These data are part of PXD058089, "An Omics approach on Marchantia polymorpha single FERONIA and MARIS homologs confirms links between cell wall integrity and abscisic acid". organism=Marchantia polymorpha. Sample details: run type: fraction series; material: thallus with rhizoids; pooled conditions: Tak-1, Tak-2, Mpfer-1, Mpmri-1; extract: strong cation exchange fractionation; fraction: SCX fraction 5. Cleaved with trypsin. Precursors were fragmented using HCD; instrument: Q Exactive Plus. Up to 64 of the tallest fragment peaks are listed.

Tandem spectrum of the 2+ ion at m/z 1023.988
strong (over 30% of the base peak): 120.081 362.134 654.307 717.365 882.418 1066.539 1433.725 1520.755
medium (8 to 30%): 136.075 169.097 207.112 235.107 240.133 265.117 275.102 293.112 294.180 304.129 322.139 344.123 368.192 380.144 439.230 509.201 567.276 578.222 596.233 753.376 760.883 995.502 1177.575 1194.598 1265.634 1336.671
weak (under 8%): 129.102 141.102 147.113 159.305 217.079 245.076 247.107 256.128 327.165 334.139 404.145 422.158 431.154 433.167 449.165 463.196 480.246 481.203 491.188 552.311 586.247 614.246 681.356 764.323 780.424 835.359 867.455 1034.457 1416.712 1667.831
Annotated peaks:
- 120.08: imm(F)
- 129.10: y(1)-H2O
- 136.08: imm(Y)
- 141.10: internal-PA-CO
- 147.11: y(1)
- 169.10: internal-PA
- 207.11: internal-SF-CO
- 235.11: internal-SF
- 240.13: internal-PAA
- 256.13: internal-SPA
- 265.12: a(2)
- 275.10: b(2)-H2O
- 293.11: b(2)
- 294.18: y(2)
- 304.13: internal-SFS-H2O
- 322.14: internal-SFS
- 327.17: internal-SPAA
- 334.14: internal-GEF
- 362.13: b(3)-H2O
- 368.19: internal-PAAQ
- 380.14: b(3)
- 439.23: internal-PAAQA
- 480.25: y(4)
- 509.20: b(4)-H2O
- 552.31: internal-PAAQAI
- 567.28: y(5)
- 586.25: a(5)
- 596.23: b(5)-H2O
- 614.25: b(5)
- 654.31: y(6)
- 717.37: y(14)(2+)
- 753.38: y(7)
- 760.88: y(15)(2+)
- 764.32: b(7)-H2O
- 835.36: b(8)-H2O
- 882.42: y(8)
- 995.50: y(9)
- 1034.46: b(10)-H2O
- 1066.54: y(10)
- 1177.58: y(11)-NH3
- 1194.60: y(11)
- 1265.63: y(12)
- 1336.67: y(13)
- 1433.73: y(14)
- 1520.76: y(15)
- 1667.83: y(16)
Rank 1: EYSFSPAAQAIEVSSGEFK (prob. 0.99)
Calculated mass: 2045.9582 Da | Observed mass: 2045.961 Da | Order not fixed by the main ion series: E1-Y2, G16-E17